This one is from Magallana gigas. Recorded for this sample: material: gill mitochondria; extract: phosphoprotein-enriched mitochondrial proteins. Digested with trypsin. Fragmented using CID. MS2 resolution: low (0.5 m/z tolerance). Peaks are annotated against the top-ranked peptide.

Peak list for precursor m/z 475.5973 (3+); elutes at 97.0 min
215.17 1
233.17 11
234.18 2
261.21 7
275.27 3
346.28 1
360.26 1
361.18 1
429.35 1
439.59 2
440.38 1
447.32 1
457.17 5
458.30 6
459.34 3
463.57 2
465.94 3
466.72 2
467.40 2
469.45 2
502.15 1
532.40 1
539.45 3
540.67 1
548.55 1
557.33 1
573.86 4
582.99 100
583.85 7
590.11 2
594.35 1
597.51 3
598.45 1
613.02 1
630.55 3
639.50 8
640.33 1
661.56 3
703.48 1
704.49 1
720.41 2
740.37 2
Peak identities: y(2) +KK = 275.27 | y(8)^2+ = 465.94 | y(9)^2+ +F = 539.45 | y(10)^2+ +S = 582.99 | y(11)^2+ +L = 639.50 | b(2) +FL = 261.21 | y(10)-H2O^2+ = 573.86 | a(2) = 233.17
Proposed sequence: FLSFVQLAEDKK (secure)
Modifications: none; Elemental formula: C67H105N15O19; Calculated monoisotopic mass: 1423.7711 Da; Intensity explained: 67%; Bonds covered: 5 of 11; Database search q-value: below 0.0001; Precursor neutral mass: 1423.770 Da; Order not shown by the fragments: V5-D10